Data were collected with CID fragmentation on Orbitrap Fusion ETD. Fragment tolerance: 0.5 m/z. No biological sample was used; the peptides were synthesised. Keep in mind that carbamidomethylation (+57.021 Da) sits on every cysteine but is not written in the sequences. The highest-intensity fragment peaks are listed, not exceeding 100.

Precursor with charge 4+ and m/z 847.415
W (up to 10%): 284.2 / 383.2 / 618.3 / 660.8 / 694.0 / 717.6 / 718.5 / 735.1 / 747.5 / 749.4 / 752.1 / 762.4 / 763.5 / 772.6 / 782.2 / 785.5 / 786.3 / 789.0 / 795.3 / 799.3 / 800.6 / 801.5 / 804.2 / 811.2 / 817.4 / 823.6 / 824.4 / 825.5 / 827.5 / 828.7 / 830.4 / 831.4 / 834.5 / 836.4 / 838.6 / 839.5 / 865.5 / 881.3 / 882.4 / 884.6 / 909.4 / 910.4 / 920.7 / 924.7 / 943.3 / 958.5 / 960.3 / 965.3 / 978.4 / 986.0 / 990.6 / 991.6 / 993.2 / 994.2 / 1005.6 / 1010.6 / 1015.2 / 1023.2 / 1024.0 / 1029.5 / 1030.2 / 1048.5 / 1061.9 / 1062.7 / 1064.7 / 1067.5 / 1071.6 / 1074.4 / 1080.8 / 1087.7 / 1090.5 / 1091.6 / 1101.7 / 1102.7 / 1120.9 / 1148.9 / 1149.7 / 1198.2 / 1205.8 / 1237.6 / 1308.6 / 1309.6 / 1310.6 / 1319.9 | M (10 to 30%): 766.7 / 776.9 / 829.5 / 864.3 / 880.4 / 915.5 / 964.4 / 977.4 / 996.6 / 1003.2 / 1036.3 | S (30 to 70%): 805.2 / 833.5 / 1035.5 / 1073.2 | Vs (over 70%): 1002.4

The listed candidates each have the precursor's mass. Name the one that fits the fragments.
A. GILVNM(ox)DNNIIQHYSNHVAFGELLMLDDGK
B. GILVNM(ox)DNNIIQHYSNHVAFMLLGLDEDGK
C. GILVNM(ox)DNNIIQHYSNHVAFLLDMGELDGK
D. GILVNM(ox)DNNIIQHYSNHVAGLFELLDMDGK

C; GILVNM(ox)DNNIIQHYSNHVAFLLDMGELDGK.

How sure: 0.98
Assigned peaks: 284.2 b3, 383.2 b4, 618.3 y6, 749.4 y7, 766.7 b20+++, 864.3 y8, 865.5 y8 iso1, 880.4 b23+++, 915.5 y24+++, 964.4 y25+++, 977.4 y9, 978.4 y9 iso1, 1002.4 y26+++, 1029.5 y27-H2O+++ or y27-NH3+++, 1035.5 y27+++, 1073.2 y28+++, 1090.5 y10, 1237.6 y11, 1308.6 y12